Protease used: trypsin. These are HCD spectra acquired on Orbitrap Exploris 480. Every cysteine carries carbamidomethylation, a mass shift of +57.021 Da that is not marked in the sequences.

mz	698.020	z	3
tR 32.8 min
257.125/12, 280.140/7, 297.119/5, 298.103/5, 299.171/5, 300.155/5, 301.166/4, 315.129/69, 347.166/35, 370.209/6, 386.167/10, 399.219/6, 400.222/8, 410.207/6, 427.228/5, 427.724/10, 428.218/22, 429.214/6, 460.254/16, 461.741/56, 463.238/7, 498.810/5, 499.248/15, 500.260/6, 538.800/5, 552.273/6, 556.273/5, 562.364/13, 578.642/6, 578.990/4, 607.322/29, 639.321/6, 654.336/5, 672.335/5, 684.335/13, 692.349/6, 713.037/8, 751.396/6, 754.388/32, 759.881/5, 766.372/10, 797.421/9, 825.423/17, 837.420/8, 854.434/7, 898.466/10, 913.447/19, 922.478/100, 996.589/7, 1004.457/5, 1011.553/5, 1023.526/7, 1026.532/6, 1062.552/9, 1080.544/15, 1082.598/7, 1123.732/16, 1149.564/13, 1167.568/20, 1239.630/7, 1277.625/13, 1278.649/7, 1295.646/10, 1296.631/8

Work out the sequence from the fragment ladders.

The precursor m/z of 698.020 at charge 3+ translates to a neutral mass of 2091.038 Da.

y fragments, read from the C-terminus, starting with one water and one proton (19.018):
y? 347.166: +328.148 = residues left unassigned
y? 460.254: +113.088 = L/I
y? 607.322: +147.068 = F
y? 754.388: +147.066 = F
y? 825.423: +71.035 = A
y? 922.478: +97.055 = P
y? 1023.526: +101.048 = T
y? 1080.544: +57.018 = G
y? 1167.568: +87.024 = S
y? 1295.646: +128.078 = a gap that may be K, or Q, or A + G (this step gives no order)
Going from the last y ion to the whole peptide (MH+): 796.40 = residues left unassigned

Starting from a proton (1.007), the b series reads from the N-terminus:
b? 315.129: +314.122 = a gap that may be Q + W (this step gives no order)
b? 428.218: +113.089 = L/I
b? 499.248: +71.030 = A
b? 556.273: +57.025 = G
b? 684.335: +128.062 = Q
b? 797.421: +113.086 = L/I
b? 854.434: +57.013 = G

b 854.434 plus y 1167.568 differs from the neutral mass plus two protons by 71.05 = A

That gives <314.122>LAGQLGASGTPAFFL<328.148>; these steps do not settle the rest. Each L may be isoleucine.

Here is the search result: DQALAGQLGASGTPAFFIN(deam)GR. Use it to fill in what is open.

Gap 314.122 -> DQA (314.123)
Gap 328.148 -> N(deam)GR (328.150)
Calculated mass 2091.039 Da; observed 2091.038 Da.

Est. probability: 0.95
Explained peaks: y_8 = 922.478 | b_3 = 315.129 | y_8^2 = 461.741 | y_3 = 347.166 | y_6 = 754.388 | y_5 = 607.322 | b_4 = 428.218 | y_11 = 1167.568 | y_7 = 825.423 | y_4 = 460.254 | b_5 = 499.248 | y_10 = 1080.544 | y_11-18 = 1149.564 | b_7 = 684.335 | y_13-18 = 1277.625 | internal AGQ = 257.125 | y_13 = 1295.646 | y_10-18 = 1062.552 | b_8 = 797.421 | a_4 = 400.222 | b_9-17 = 837.420 | y_9 = 1023.526 | b_9 = 854.434 | internal LAGQ = 370.209 | b_4-18 = 410.207 | p-17^3 = 692.349 | y_13-18^2 = 639.321 | y_15-18^2 = 759.881 | b_3-17 = 298.103 | b_6 = 556.273 | b_3-18 = 297.119 | internal GQL = 299.171